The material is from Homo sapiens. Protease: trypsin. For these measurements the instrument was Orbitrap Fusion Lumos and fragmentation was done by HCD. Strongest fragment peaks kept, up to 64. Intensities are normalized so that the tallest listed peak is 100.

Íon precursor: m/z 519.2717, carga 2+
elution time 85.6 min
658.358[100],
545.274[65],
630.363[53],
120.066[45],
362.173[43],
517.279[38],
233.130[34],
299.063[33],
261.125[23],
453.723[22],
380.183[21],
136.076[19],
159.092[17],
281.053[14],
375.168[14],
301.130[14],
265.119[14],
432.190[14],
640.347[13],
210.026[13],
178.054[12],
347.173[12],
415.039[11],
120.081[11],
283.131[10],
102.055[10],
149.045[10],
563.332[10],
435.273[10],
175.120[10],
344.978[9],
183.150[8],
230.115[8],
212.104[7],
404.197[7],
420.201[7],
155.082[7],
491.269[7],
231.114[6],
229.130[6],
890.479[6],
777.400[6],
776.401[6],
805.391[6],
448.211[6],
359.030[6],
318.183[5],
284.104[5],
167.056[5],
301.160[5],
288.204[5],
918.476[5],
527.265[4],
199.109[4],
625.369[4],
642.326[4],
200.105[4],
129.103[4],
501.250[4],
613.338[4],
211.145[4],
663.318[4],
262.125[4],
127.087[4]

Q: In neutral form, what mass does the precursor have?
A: 1036.529 Da, from (m/z − 1.00728) × 2.

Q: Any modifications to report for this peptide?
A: Nope.

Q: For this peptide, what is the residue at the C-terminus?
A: Threonine (T).

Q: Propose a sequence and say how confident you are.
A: LPGGYGLPYT 99%

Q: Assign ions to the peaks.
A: {"y1": 120.066, "y2": 283.131, "y3": 380.183, "b2": 211.145, "b6": 545.274, "b7": 658.358, "b9": 918.476, "y1-18": 102.055, "y2-18": 265.119, "y3-18": 362.173, "b6-18": 527.265, "b7-18": 640.347, "a2": 183.150, "a6": 517.279, "a7": 630.363, "a9": 890.479, "internal-PG-28": 127.087, "internal-PG": 155.082, "internal-PGG": 212.104, "internal-PY-28": 233.130, "internal-PY": 261.125, "internal-PGGY": 375.168, "internal-PGGYG": 432.190, "immonium Y": 136.076}

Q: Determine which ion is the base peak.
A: mz=658.358; ion=b7; description=the first 7 residues (LPGGYGL), charge 1+

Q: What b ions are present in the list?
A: b2, b6, b7 and b9.

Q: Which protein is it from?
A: Elastin (ELN, P15502), residues 213 to 222.